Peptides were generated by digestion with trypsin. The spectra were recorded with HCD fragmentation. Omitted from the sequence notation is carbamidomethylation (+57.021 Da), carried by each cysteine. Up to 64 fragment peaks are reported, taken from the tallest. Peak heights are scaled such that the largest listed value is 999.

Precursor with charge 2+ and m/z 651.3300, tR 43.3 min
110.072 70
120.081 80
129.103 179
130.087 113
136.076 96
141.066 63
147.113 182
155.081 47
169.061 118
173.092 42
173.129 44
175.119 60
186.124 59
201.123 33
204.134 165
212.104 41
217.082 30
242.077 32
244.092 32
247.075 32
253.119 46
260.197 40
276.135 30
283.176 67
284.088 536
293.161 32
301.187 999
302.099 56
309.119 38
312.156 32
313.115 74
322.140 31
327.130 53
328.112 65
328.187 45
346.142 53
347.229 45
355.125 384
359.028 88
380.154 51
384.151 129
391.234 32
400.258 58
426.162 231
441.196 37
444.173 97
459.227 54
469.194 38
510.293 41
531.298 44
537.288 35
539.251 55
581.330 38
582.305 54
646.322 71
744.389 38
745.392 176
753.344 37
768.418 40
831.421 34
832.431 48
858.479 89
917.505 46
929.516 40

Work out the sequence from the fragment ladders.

Precursor m/z = 651.3300, charge = 2+, neutral mass = 1300.645 Da.

Here is the y series, read from the C-terminus and starting from water plus a proton (19.018):
y1 147.113: +128.095 = K
y2 204.134: +57.021 = G
y3 301.187: +97.053 = P
y4 400.258: +99.071 = V
y5 531.298: +131.040 = M
y6 646.322: +115.024 = D
y7 745.392: +99.070 = V
y8 858.479: +113.087 = L/I
y9 929.516: +71.037 = A
Subtracting the last y ion from MH+: 372.14 = an unassigned stretch

From the N-terminus, the b series, with one proton (1.007) as its origin:
b ion 302.099: +301.092 = possibly D + W
b ion 444.173: +142.074 = possibly A + A

b 302.099 plus y 929.516 differs from the neutral mass plus two protons by 71.05 = A

These singly charged ions give only part of the sequence: <gap 301.092>AALVDMVPGK. L is written for L/I.

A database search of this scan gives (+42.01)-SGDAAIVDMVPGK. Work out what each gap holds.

(+42.01)-SGD accounts for the 301.092 gap (calc. 301.091).
The whole peptide comes to 1300.633 Da, against 1300.645 measured.

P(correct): 90%
Labelled peaks:
* 129.10 = y1-H2O
* 130.09 = y1-NH3
* 147.11 = y1
* 155.08 = int. PG
* 169.06 = b2-H2O
* 186.12 = y2-H2O
* 204.13 = y2
* 244.09 = int. GDA
* 247.08 = int. DM
* 283.18 = y3-H2O
* 284.09 = b3-H2O
* 301.19 = y3
* 302.10 = b3
* 328.19 = int. IVD
* 346.14 = int. VDM
* 355.13 = b4-H2O
* 400.26 = y4
* 426.16 = b5-H2O
* 444.17 = b5
* 459.23 = int. IVDM
* 531.30 = y5
* 539.25 = b6-H2O
* 646.32 = y6
* 745.39 = y7
* 753.34 = b8-H2O
* 858.48 = y8
* 929.52 = y9